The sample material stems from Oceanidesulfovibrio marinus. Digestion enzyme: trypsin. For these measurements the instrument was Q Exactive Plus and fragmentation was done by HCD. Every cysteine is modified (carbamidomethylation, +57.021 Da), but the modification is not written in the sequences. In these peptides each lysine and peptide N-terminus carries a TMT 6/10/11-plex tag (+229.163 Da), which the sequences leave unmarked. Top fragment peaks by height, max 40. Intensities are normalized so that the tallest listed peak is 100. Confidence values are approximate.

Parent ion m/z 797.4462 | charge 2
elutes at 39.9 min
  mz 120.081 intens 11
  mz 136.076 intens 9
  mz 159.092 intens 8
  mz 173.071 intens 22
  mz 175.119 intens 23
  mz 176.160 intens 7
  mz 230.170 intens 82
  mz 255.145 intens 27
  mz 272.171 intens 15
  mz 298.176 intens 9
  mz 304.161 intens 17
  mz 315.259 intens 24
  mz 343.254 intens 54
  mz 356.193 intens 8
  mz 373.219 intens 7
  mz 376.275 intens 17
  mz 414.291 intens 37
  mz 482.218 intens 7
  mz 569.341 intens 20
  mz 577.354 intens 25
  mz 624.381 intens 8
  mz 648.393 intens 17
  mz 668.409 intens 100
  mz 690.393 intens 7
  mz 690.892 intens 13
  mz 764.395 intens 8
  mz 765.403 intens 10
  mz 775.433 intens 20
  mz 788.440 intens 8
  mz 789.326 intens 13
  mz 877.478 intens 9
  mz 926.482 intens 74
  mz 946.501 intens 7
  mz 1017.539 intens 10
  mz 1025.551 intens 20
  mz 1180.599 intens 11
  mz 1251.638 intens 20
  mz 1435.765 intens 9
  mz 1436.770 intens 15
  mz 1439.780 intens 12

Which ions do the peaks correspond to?
y1 at 175.12; y2 at 272.17; y3 at 373.22; y5 at 569.34; y6 at 668.41; y8 at 946.50; y9 at 1017.54; y10 at 1180.60; y11 at 1251.64; b1 at 343.25; b2 at 414.29; b3 at 577.35; b4 at 648.39; b6 at 926.48; b7 at 1025.55; y2-NH3 at 255.15; y3-NH3 at 356.19; a1 at 315.26; parent-H2O^2 at 788.44; int. PVT at 298.18; imm. Y at 136.08; whole tag at 230.17

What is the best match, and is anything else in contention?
{"LAYAYDVPVTPR": "very strong"}

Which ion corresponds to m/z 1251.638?
m/z 1251.638 = y11; the last 11 residues (AYAYDVPVTPR), charge 1+.

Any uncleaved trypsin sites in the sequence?
The peptide contains none.

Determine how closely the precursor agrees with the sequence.
The m/z should be 797.4455 in theory, so the error is +0.8 ppm.

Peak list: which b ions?
b1, b2, b3, b4, b6 and b7.